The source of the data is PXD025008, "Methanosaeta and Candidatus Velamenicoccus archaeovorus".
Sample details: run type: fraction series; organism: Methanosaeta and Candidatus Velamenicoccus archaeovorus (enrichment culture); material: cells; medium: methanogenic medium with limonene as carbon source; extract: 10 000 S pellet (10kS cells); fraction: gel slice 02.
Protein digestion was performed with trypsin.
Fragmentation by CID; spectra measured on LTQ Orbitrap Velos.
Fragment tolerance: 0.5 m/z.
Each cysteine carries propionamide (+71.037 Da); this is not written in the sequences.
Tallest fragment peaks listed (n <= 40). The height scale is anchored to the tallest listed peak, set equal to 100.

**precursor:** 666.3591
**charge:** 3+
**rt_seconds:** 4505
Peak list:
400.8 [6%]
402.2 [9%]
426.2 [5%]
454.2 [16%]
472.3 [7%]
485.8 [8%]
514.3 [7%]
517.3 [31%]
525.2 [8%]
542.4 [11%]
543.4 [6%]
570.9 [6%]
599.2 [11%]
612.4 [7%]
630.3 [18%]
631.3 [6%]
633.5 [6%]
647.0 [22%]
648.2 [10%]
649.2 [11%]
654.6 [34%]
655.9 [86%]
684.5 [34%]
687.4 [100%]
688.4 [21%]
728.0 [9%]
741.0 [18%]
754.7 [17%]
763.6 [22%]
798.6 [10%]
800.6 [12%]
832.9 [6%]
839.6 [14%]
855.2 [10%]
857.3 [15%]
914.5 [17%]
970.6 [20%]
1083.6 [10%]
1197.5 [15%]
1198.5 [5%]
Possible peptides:
* EGEGVASQVLLNLGLDLNR [very high, 99%]
Elemental formula: C85H145N25O30 | Error: -1.7 ppm | Share of listed intensity explained: 83% | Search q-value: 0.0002 | Measured neutral mass: 1996.055 Da
Assigned peaks:
687.4 → y6
655.9 → b13(2+)
684.5 → y12(2+) or b14(2+)
517.3 → y4
647.0 → b13-18(2+)
763.6 → y14(2+)
688.4 → y6 iso1
970.6 → b10
630.3 → y5
741.0 → b15(2+)
914.5 → y8
454.2 → b5-18
1197.5 → b12
857.3 → b9
800.6 → y7
599.2 → b12(2+)
542.4 → b11(2+)
798.6 → b16(2+)
1083.6 → b11
855.2 → b17(2+)
402.2 → y3
728.0 → y13(2+)
525.2 → b6-18
485.8 → b10(2+)
472.3 → b5
514.3 → y9(2+)
631.3 → y5 iso1
400.8 → y7(2+)
570.9 → y10(2+)
1198.5 → b12 iso1